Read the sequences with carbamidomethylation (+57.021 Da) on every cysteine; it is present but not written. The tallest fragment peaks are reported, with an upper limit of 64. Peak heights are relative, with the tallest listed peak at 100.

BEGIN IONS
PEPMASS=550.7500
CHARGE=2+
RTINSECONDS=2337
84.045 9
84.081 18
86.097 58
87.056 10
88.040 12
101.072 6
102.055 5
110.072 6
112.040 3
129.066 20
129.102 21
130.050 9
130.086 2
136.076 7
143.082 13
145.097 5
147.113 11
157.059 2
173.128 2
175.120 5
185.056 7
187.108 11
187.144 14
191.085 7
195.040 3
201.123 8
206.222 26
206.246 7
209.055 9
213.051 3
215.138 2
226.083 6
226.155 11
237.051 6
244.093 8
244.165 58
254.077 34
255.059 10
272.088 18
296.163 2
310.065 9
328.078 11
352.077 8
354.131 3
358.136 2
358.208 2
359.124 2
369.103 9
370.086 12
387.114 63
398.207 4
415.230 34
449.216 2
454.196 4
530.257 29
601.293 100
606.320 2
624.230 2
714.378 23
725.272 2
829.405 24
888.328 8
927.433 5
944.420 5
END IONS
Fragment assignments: [(147.113, "y1"), (244.165, "y2"), (358.208, "y3"), (415.230, "y4"), (530.257, "y5"), (601.293, "y6"), (714.378, "y7"), (829.405, "y8"), (157.059, "b1"), (272.088, "b2"), (387.114, "b3"), (129.102, "y1-H2O"), (130.086, "y1-NH3"), (226.155, "y2-H2O"), (398.207, "y4-NH3"), (254.077, "b2-H2O"), (255.059, "b2-NH3"), (369.103, "b3-H2O"), (370.086, "b3-NH3"), (725.272, "b7-H2O"), (129.066, "a1"), (244.093, "a2"), (358.136, "int(ADGN)"), (84.081, "immonium K-NH3"), (86.097, "immonium L/I"), (87.056, "immonium N"), (88.040, "immonium D")]
Likeliest peptide: (+42.01)-NDDIADGNPK
Chance of being right: 0.99
Mods: acetylation on the N-terminus
Elemental formula: C44H69N13O20
From protein: Plectin (PLEC, Q15149)

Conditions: Sample from Homo sapiens. Experimental condition: strain: OVISE; material: cultured cells; genotype: ARID1A mutant with tet-inducible wild-type ARID1A; treatment: doxycycline (ARID1A induction); dose: 1 µg/ml; time: 96 h; medium: RPMI 1640 with 10% fetal calf serum. Protein digestion was performed with trypsin. Fragmentation used: HCD.